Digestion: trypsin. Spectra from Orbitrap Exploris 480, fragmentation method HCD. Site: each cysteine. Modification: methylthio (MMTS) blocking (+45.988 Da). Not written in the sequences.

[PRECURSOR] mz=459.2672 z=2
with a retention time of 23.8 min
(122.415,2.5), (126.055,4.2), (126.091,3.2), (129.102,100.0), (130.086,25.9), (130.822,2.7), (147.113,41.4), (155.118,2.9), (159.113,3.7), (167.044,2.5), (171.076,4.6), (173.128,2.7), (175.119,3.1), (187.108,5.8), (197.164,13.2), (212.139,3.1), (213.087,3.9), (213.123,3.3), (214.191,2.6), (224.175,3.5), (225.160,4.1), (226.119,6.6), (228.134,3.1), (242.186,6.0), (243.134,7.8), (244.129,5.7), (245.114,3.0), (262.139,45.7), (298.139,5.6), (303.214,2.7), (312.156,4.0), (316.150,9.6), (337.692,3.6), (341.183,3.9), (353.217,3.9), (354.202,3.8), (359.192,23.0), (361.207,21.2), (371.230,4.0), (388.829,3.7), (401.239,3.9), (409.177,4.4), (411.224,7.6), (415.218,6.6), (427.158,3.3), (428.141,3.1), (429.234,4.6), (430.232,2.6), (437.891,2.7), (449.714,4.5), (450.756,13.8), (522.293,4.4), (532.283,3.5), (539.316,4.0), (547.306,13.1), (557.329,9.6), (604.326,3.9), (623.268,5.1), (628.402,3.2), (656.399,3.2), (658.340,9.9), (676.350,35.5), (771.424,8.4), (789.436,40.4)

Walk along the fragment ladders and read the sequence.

Given a precursor m/z of 459.2672 and a charge of 2+, the neutral mass equals 916.520 Da.

y-ion series, C-terminus onward, starting at 19.018 (water plus a proton):
y1 147.113: +128.095 = K
y2 262.139: +115.026 = D
y3 361.207: +99.068 = V
y(n) 547.306: +186.099 = a mass that would fit W, or S + V
y(n) 676.350: +129.044 = E
y(n) 789.436: +113.086 = L/I
Step from the final y ion to the whole peptide (MH+): 128.09 = K

b series, reading in from the N-terminus, initial value a proton (1.007):
b2 242.186: +241.179 = a mass that would fit K + L/I
b3 371.230: +129.044 = E
b(n) 557.329: +186.099 = a mass that would fit W, or S + V
b(n) 656.399: +99.070 = V
b(n) 771.424: +115.025 = D
From the final b ion to the whole peptide (MH+ minus water): 128.09 = K

Sequence with mass gaps: KLE[186.099 Da]VDK. Mass does not tell L from I, so L stands for either.

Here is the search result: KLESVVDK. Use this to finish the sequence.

186.099 Da is SV, whose residues add up to 186.100.
Its calculated mass is 916.523 Da, and the precursor gives 916.520.

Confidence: 99%
Peaks accounted for: 147.113 = y1 | 262.139 = y2 | 361.207 = y3 | 547.306 = y5 | 676.350 = y6 | 789.436 = y7 | 242.186 = b2 | 371.230 = b3 | 557.329 = b5 | 656.399 = b6 | 771.424 = b7 | 129.102 = y1-H2O | 130.086 = y1-NH3 | 244.129 = y2-H2O | 245.114 = y2-NH3 | 658.340 = y6-H2O | 224.175 = b2-H2O | 225.160 = b2-NH3 | 353.217 = b3-H2O | 354.202 = b3-NH3 | 539.316 = b5-H2O | 214.191 = a2 | 628.402 = a6 | 450.756 = prec-NH3^2 | 159.113 = int. SV-CO | 187.108 = int. SV | 243.134 = int. LE | 298.139 = int. ESV-H2O | 316.150 = int. ESV | 415.218 = int. ESVV | 429.234 = int. LESV